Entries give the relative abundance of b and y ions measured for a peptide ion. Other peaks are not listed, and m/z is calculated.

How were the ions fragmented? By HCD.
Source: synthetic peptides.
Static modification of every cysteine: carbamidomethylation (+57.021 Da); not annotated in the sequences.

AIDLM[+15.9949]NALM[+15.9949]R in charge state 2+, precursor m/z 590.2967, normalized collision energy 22
175.119 | 20 y1
185.128 | 59 b2
300.155 | 62 b3
322.154 | 26 y2
384.181 | 13 y6++
413.239 | 19 b4
435.238 | 31 y3
440.723 | 29 y7++
498.236 | 100 y8++
506.276 | 19 y4
554.778 | 16 y9++
560.275 | 22 b5
620.318 | 52 y5
674.318 | 6 b6
745.355 | 10 b7
767.354 | 53 y6
858.439 | 5 b8
880.438 | 22 y7
995.465 | 84 y8
1005.474 | 6 b9

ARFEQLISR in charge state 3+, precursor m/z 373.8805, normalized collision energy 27
175.119 | 20 y1
188.121 | 5 y3++
228.146 | 11 b2
252.632 | 4 b4++
262.151 | 64 y2
316.661 | 6 b5++
373.214 | 1 y6++
375.235 | 100 y3
488.319 | 39 y4
504.257 | 40 b4
616.378 | 4 y5
632.315 | 59 b5
745.399 | 13 b6

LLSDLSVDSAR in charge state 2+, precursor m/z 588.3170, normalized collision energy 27
175.119 | 2 y1
227.175 | 55 b2
246.156 | 1 y2
314.207 | 8 b3
333.188 | 10 y3
374.203 | 2 y7++
429.234 | 16 b4
448.215 | 13 y4
475.233 | 2 y9++
531.775 | 4 y10++
542.318 | 4 b5
547.283 | 16 y5
629.350 | 1 b6
634.315 | 48 y6
747.400 | 17 y7
862.427 | 14 y8
949.458 | 100 y9
1062.543 | 6 y10

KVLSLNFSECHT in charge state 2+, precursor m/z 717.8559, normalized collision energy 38
120.066 | 3 y1
228.171 | 25 b2
257.124 | 100 y2
341.255 | 19 b3
417.155 | 62 y3
428.287 | 6 b4
541.371 | 9 b5
546.198 | 16 y4
633.230 | 37 y5
655.414 | 6 b6
780.298 | 19 y6
802.482 | 3 b7
894.341 | 22 y7
1007.425 | 6 y8
1094.457 | 19 y9
1207.541 | 12 y10

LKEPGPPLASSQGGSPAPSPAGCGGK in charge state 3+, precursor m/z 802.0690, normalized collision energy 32
204.134 | 1 y2
242.186 | 11 b2
261.156 | 3 y3
323.652 | 13 y7++
367.169 | 1 y8++
371.229 | 15 b3
415.695 | 37 y9++
421.186 | 4 y4
451.213 | 3 y10++
478.208 | 12 y5
499.740 | 16 y11++
525.303 | 2 b5
543.256 | 2 y12++
549.245 | 4 y6
603.330 | 2 b12++
622.356 | 2 b6
631.841 | 2 b13++
646.298 | 56 y7
660.351 | 3 b14++
703.867 | 8 b15++
719.409 | 1 b7
733.330 | 13 y8
752.394 | 2 b16++
787.912 | 2 b17++
830.383 | 100 y9
836.439 | 2 b18++
901.420 | 14 y10
940.452 | 4 y21++
990.562 | 3 b10
998.472 | 53 y11
1017.489 | 3 y23++
1077.594 | 2 b11
1085.504 | 4 y12
1142.526 | 4 y13
1199.547 | 7 y14
1205.652 | 3 b12
1319.695 | 2 b14
1406.727 | 10 b15
1574.817 | 2 b17

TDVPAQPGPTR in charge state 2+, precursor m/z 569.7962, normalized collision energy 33
175.119 | 2 y1
217.082 | 45 b2
316.150 | 8 b3
328.180 | 1 y6++
373.219 | 1 y3
412.225 | 50 y8++
413.203 | 1 b4
430.241 | 4 y4
461.759 | 10 y9++
527.294 | 67 y5
612.299 | 1 b6
655.352 | 10 y6
726.389 | 15 y7
823.442 | 100 y8
922.510 | 4 y9

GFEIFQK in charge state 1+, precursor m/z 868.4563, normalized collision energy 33
147.113 | 8 y1
205.097 | 47 b2
275.171 | 24 y2
334.140 | 100 b3
422.240 | 66 y3
447.224 | 34 b4
535.324 | 19 y4
594.292 | 9 b5
664.366 | 6 y5
722.351 | 4 b6

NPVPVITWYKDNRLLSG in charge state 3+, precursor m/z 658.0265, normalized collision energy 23
212.103 | 10 b2
311.171 | 26 b3
659.383 | 2 y6
676.852 | 2 y11++
733.394 | 2 y12++
774.410 | 2 y7
782.928 | 2 y13++
831.454 | 100 y14++
880.988 | 7 y15++
929.515 | 1 y16++